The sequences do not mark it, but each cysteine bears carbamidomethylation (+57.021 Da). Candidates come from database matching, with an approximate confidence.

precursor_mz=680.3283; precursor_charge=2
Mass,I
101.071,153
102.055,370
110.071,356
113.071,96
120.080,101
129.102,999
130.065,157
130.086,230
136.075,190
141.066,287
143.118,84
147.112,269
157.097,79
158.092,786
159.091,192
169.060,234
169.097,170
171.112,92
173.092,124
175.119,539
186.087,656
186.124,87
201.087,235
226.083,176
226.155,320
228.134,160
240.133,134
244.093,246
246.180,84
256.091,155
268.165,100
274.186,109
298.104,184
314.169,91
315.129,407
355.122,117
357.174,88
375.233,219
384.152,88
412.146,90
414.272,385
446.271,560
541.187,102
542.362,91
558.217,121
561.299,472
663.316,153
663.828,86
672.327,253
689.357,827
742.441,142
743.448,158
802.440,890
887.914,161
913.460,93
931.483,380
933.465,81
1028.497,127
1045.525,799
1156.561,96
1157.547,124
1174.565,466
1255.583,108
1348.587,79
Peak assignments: {"imm Q": 101.071, "imm E": 102.055, "a2": 158.092, "b2-17": 169.060, "int AT": 173.092, "y1": 175.119, "b2": 186.087, "int AE": 201.087, "int EN-18": 226.083, "int EN": 244.093, "y2": 274.186, "b3-17": 298.104, "b3": 315.129, "int NEL": 357.174, "y3": 375.233, "b4-17": 412.146, "y4": 446.271, "b5-17": 541.187, "b5": 558.217, "y5": 561.299, "y6-17": 672.327, "y6": 689.357, "y7": 802.440, "y8": 931.483, "y9-17": 1028.497, "y9": 1045.525, "y10-18": 1156.561, "y10-17": 1157.547, "y10": 1174.565}
Peptide call: NAENELQDATVR
Confidence: high, 99%
Mods: none; Precursor mass error: -0.4 ppm; Explained intensity: 61%; Protein: Paramyosin (DPMN_112278, A0A9D4QQI0); Position in protein: 624-635

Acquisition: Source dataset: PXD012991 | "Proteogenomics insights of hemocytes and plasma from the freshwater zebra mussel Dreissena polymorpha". The sample under study is from Dreissena polymorpha. Digest: trypsin. Note that the instrument was Q Exactive.